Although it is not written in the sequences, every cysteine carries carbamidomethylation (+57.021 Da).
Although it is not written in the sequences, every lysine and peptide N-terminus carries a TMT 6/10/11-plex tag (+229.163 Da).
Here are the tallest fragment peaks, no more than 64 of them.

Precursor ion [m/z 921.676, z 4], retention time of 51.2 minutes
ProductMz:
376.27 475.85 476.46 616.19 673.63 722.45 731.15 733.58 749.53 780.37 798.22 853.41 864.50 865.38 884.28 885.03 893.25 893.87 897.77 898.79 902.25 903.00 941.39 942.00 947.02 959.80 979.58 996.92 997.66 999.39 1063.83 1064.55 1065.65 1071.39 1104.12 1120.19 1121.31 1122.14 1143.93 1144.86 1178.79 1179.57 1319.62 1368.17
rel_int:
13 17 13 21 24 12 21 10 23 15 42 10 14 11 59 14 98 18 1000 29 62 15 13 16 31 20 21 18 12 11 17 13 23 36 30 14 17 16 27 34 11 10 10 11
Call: YVTKPNS(ph)DDEDDGDEKEDDEEDK, 0.80; or YVT(ph)KPNSDDEDDGDEKEDDEEDK, 0.05; or Y(ph)VTKPNSDDEDDGDEKEDDEEDK, 0.05
Measured neutral mass: 3682.675 Da
Assigned peaks for the leading candidate: 749.53: y4, 798.22: y9²⁺, 884.28: y11²⁺, 902.25: b11²⁺, 959.80: b12²⁺, 1144.86: b6-NH3, 616.19: b7-H3PO4²⁺, 673.63: b8-H3PO4²⁺, 731.15: b9-H3PO4²⁺, 893.25: b11-H2O²⁺

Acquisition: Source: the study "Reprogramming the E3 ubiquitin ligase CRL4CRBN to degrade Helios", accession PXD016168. This sample is of Homo sapiens origin. Proteolytic enzyme: trypsin. The fragmentation method was CID, and the measurements were made on Orbitrap Fusion Lumos. Expect fragment mass errors of up to 0.5 m/z.